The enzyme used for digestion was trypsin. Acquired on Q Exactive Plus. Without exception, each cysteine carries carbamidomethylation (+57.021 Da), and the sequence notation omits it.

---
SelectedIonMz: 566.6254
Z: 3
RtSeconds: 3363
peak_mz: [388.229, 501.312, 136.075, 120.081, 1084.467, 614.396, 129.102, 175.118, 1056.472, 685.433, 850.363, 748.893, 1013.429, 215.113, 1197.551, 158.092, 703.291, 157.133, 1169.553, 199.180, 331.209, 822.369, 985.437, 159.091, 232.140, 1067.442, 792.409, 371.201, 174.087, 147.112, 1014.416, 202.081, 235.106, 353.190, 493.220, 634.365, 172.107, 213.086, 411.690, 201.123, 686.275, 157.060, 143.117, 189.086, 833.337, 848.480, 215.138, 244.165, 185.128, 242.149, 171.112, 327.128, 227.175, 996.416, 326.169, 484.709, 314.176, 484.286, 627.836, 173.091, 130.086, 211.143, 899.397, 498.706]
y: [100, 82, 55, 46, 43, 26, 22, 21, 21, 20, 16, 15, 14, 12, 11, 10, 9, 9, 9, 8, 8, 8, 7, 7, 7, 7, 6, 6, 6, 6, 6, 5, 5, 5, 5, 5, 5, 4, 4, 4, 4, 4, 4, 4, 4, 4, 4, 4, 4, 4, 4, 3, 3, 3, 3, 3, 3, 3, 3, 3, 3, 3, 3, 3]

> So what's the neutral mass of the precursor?
The m/z less the proton mass (1.00728), all multiplied by 3, is 1696.854 Da.

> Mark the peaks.
175.118 y1 | 232.140 y2 | 331.209 y3 | 388.229 y4 | 501.312 y5 | 614.396 y6 | 685.433 y7 | 748.893 y13^2 | 792.409 y14^2 | 202.081 b2 | 850.363 b7 | 1013.429 b8 | 1084.467 b9 | 1197.551 b10 | 158.092 y1-17 | 215.113 y2-17 | 371.201 y4-17 | 484.286 y5-17 | 686.275 b6-17 | 833.337 b7-17 | 498.706 b8-17^2 | 1067.442 b9-17 | 174.087 a2 | 822.369 a7 | 985.437 a8 | 1056.472 a9 | 1169.553 a10 | 143.117 int(LG-28) | 157.133 int(AI-28) | 171.112 int(LG) | 185.128 int(AI) | 189.086 int(ST) | 199.180 int(IL-28) | 227.175 int(IL) | 235.106 int(YA) | 120.081 immonium F | 136.075 immonium Y

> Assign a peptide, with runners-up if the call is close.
{"NSTERDFYAILGVGR": 0.99}

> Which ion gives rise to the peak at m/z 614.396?
At m/z 614.396 the ion is y6, which denotes the last 6 residues (ILGVGR), charge 1+.

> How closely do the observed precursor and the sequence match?
The error is +0.6 ppm relative to the theoretical m/z of 566.6250.

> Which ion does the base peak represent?
Ion: y4. m/z: 388.229. Corresponds to the last 4 residues (GVGR), charge 1+.